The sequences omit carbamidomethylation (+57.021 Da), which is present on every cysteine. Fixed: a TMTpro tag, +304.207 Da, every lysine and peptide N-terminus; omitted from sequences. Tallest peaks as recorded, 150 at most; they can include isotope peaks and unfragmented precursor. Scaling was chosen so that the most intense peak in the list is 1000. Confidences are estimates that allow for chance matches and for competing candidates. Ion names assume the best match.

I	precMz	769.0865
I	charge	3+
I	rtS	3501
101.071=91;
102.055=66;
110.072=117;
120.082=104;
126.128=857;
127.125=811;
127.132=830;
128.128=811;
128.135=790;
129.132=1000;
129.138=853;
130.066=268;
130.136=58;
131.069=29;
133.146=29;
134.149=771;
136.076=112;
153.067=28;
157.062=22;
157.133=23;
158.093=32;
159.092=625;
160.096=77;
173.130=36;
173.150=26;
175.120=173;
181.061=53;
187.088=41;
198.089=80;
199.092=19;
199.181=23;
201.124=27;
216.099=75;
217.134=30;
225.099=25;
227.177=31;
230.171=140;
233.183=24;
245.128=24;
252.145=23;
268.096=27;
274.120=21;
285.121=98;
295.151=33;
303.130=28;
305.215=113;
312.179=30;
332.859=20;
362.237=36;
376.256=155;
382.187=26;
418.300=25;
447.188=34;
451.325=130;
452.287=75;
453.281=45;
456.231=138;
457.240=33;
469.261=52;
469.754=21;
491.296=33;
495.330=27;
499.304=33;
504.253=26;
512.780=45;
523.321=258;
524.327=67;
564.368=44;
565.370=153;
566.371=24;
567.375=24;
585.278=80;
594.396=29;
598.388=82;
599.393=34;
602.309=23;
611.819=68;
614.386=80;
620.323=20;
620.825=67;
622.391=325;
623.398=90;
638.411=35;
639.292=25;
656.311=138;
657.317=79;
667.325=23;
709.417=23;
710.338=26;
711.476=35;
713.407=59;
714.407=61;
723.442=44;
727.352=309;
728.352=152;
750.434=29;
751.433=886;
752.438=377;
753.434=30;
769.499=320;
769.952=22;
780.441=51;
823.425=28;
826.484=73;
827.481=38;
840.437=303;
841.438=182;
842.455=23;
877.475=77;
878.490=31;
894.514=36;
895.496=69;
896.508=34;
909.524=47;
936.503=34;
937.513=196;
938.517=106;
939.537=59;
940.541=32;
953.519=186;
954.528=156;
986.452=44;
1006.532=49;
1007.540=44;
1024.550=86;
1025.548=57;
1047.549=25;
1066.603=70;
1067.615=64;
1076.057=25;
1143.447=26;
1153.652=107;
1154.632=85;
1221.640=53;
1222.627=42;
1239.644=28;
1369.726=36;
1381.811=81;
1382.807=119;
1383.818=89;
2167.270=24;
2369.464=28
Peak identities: 175.120 y_1 +R, 312.179 y_2 +H, 456.231 y_4 +GS, 585.278 y_5 +E, 656.311 y_6 +A, 727.352 y_7 +A, 840.437 y_8 +L, 953.519 y_9 +L, 1066.603 y_10 +L, 376.256 b_1 +A, 523.321 b_2 +F, 622.391 b_3 +V, 751.433 b_4 +E, 937.513 b_5 +W, 1024.550 b_6 +S, 1239.644 b_8 +QS, 158.093 y_1-NH3, 295.151 y_2-NH3, 382.187 y_3-NH3, 639.292 y_6-NH3, 936.503 y_9-NH3, 1006.532 b_6-H2O, 1221.640 b_8-H2O, 495.330 a_2, 594.396 a_3, 723.442 a_4, 909.524 a_5, 173.130 internal-SL-CO, 198.089 internal-SQ-H2O, 199.181 internal-LL-CO, 201.124 internal-SL, 216.099 internal-SQ, 225.099 internal-SH, 227.177 internal-LL, 274.120 internal-WS, 285.121 internal-SQS-H2O, 303.130 internal-SQS, 101.071 imm. Q, 102.055 imm. E, 110.072 imm. H, 120.082 imm. F, 159.092 imm. W, 305.215 tag ion, 126.128 reporter ion, 127.125 reporter ion, 127.132 reporter ion, 128.128 reporter ion, 128.135 reporter ion, 129.132 reporter ion, 129.138 reporter ion, 130.136 reporter ion, 133.146 reporter ion, 134.149 reporter ion, 160.096 imm. W M+1, 199.092 internal-SQ-H2O M+1, 524.327 b_2 M+1, 623.398 b_3 M+1, 657.317 y_6 M+1, 728.352 y_7 M+1, 752.438 b_4 M+1, 841.438 y_8 M+1, 938.517 b_5 M+1, 954.528 y_9 M+1, 1007.540 b_6-H2O M+1, 1025.548 b_6 M+1, 1067.615 y_10 M+1
Top candidate: AFVEWSQSLLLAAEGSHR
Est. probability: 99%
Next best: none close
Modifications: only the fixed ones | Theoretical neutral mass: 2304.2187 Da | Error: +8.2 ppm | Cleavages seen: 15 of 17 | Order not fixed by the main ion series: Q7-S8, G15-S16

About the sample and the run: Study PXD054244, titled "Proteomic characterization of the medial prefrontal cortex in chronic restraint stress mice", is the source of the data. In terms of species, the sample is from Mus musculus. Digestion protease: trypsin. Data were collected on Orbitrap Fusion Lumos.